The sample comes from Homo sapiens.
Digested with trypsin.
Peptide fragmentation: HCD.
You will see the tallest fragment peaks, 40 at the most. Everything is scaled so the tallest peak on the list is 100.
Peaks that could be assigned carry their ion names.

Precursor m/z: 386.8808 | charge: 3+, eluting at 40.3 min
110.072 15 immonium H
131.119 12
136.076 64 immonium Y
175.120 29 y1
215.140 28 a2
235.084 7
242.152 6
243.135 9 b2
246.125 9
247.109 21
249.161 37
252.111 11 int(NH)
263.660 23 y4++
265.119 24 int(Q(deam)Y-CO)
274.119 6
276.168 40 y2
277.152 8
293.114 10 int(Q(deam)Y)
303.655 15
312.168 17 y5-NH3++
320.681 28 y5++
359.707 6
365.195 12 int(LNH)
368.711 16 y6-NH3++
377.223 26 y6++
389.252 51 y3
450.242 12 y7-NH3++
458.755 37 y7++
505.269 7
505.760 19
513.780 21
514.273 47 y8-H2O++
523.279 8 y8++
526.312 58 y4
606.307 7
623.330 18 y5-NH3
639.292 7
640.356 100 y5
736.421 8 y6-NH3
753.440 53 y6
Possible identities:
1. IQ(deam)YLNHITR: 0.90
Modifications: deamidation on Q2; Molecular formula: C52H83N15O15; Mass error: +1.1 ppm; Protein's organism: Homo sapiens